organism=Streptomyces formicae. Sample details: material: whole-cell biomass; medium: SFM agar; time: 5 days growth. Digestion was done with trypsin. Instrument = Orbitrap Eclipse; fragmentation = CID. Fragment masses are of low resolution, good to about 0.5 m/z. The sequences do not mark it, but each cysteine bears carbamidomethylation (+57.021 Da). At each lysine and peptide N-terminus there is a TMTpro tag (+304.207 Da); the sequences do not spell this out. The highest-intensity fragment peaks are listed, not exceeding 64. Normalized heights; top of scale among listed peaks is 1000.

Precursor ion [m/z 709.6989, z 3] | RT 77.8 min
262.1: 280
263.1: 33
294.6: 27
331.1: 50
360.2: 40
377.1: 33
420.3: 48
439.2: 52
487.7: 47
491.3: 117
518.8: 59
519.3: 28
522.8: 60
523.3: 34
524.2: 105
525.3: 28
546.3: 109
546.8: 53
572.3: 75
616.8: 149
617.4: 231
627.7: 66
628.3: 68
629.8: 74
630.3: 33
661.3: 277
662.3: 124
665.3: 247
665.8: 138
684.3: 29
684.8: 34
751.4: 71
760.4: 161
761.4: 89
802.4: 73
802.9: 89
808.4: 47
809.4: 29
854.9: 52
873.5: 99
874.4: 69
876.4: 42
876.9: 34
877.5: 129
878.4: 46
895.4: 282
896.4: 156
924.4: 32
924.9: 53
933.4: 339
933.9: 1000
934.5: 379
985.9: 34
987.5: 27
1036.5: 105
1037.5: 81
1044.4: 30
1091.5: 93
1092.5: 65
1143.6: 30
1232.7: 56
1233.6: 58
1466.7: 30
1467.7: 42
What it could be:
- DAPYGSPVYLVHFDSR (0.99)
Mods: only the fixed ones
Elemental formula: C92[13C]7H144N22[15N]2O28
Explained intensity: 63%
Backbone bonds with an ion: 12 of 15
Protein match: TerD domain-containing protein (KY5_5934c, A0A291QH69)
Position in protein: 39-54
Measured neutral mass: 2126.075 Da
Labelled peaks: [(262.1, "y2+"), (377.1, "y3+"), (524.2, "y4+"), (661.3, "y5+"), (331.1, "y5++"), (760.4, "y6+"), (873.5, "y7+"), (1036.5, "y8+"), (518.8, "y8++"), (1232.7, "y10+"), (616.8, "y10++"), (420.3, "b1+"), (491.3, "b2+"), (751.4, "b4+"), (808.4, "b5+"), (895.4, "b6+"), (1091.5, "b8+"), (627.7, "b9++"), (684.3, "b10++"), (1466.7, "b11+"), (802.9, "b12++"), (933.9, "b14++"), (877.5, "b6-H2O+"), (924.4, "b14-H2O++"), (546.3, "b8++ or y14+++"), (525.3, "y4+ isotope"), (662.3, "y5+ isotope"), (761.4, "y6+ isotope"), (809.4, "b5+ isotope"), (874.4, "y7+ isotope"), (878.4, "b6-H2O+ isotope"), (896.4, "b6+ isotope"), (1037.5, "y8+ isotope"), (1092.5, "b8+ isotope")]